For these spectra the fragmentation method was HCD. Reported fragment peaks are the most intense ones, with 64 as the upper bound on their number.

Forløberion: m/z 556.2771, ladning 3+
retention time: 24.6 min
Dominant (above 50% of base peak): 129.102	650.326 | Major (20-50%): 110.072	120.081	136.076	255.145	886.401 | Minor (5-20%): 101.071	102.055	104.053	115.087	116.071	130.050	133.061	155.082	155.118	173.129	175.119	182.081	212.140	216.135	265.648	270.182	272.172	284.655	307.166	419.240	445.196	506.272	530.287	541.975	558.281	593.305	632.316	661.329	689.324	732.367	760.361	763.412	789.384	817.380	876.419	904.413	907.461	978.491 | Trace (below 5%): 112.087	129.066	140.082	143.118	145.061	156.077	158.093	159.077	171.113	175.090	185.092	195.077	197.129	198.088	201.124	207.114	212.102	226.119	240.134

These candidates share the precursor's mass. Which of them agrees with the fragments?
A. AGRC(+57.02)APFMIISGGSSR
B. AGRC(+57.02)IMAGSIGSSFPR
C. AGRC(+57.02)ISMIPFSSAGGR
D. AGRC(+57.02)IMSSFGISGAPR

Choice B (AGRC(+57.02)IMAGSIGSSFPR). Series b and y, matched ions: 5 for A, 16 for B, 4 for C and 7 for D.

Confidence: very high, 99%
Peak annotations: 101.07 -> a2, 104.05 -> M immonium, 112.09 -> R-NH3 immonium, 120.08 -> F immonium, 129.07 -> b2, 143.12 -> int(IG-CO), 145.06 -> int(GS), 158.09 -> y1-NH3, 171.11 -> int(IG), 173.13 -> int(SI-CO), 175.12 -> y1, 201.12 -> int(SI), 255.15 -> y2-NH3, 272.17 -> y2, 419.24 -> y3, 445.20 -> b4, 506.27 -> y4, 530.29 -> a5, 558.28 -> b5, 593.31 -> y5, 632.32 -> y6-H2O, 650.33 -> y6, 661.33 -> a6, 689.32 -> b6, 732.37 -> a7, 760.36 -> b7, 763.41 -> y7, 789.38 -> y15-H2O²⁺, 817.38 -> b8, 876.42 -> a9, 886.40 -> b9-H2O, 904.41 -> b9, 907.46 -> y9, 978.49 -> y10